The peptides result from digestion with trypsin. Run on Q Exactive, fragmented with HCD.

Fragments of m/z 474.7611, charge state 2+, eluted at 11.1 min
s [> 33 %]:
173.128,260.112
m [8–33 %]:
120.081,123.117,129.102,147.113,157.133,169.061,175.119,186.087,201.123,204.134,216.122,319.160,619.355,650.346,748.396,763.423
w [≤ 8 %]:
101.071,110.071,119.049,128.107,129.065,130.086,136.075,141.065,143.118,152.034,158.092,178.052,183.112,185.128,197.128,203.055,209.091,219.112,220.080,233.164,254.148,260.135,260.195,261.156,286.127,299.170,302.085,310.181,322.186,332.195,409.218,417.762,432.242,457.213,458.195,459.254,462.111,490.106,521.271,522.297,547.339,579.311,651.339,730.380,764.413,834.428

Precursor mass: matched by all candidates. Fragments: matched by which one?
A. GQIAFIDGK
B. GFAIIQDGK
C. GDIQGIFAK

Candidate A: GQIAFIDGK.

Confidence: firm, 99%
Annotation: 101.07 immonium Q, 120.08 immonium F, 129.10 y1-H2O, 130.09 y1-NH3, 147.11 y1, 158.09 a2, 169.06 b2-NH3, 186.09 b2, 204.13 y2, 299.17 b3, 319.16 y3, 332.20 internal IAF, 432.24 y4, 579.31 y5, 650.35 y6, 763.42 y7